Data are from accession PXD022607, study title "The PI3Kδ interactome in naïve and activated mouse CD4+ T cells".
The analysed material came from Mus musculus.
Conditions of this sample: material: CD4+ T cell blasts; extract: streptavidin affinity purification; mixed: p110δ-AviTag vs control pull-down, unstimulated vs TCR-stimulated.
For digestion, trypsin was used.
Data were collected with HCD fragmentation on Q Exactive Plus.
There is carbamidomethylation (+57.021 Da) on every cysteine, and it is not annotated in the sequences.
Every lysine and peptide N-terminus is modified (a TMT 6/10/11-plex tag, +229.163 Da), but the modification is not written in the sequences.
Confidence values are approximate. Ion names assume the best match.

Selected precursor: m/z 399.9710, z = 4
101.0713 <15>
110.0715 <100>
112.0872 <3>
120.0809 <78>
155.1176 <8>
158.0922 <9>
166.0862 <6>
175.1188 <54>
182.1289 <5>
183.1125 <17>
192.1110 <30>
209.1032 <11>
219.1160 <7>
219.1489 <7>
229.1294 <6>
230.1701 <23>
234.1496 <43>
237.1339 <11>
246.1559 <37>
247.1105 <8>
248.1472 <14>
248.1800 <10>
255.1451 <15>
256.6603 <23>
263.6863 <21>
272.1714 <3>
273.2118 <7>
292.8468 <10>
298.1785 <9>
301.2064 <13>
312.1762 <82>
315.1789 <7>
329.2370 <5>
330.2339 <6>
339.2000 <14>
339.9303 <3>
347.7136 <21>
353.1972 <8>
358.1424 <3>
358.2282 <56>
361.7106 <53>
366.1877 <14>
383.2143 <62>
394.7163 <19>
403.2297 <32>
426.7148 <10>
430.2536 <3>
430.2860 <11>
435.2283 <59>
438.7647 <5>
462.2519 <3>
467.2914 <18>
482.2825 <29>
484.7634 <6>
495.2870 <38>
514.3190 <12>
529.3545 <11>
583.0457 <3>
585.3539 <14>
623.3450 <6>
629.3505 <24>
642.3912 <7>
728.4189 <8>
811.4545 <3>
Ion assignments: {"y1": 175.12, "y2": 246.16, "y3": 383.21, "y3^2": 192.11, "y4": 482.28, "y5": 629.35, "y5^2": 315.18, "y6": 728.42, "b1": 301.21, "b2": 358.23, "b3": 495.29, "b3^2": 248.15, "b4": 623.35, "b4^2": 312.18, "b5^2": 361.71, "b6^2": 435.23, "b7^2": 484.76, "y1-NH3": 158.09, "y2-NH3": 229.13, "y3-NH3": 366.19, "y7-CH4SO": 811.45, "b5-NH3^2": 353.20, "b6-NH3^2": 426.71, "a1": 273.21, "a2": 330.23, "a3": 467.29, "HA internal": 209.10, "VM(+15.99)-CO internal": 219.12, "VH internal": 237.13, "VM(+15.99) internal": 247.11, "immonium Q": 101.07, "immonium H": 110.07, "immonium R-NH3": 112.09, "immonium F": 120.08, "intact tag": 230.17}
Suggested sequence: AGHQVM(+15.99)VFVHAR
Confidence: 0.99
Theoretical neutral mass: 1595.8558 Da | Matched intensity: 73% | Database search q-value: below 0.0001 | Protein: Activating signal cointegrator 1 complex subunit 3 (Ascc3, E9PZJ8) | Residues: 715-726 | Taxon: Mus musculus | Observed mass: 1595.855 Da | Stretches of unproven order: none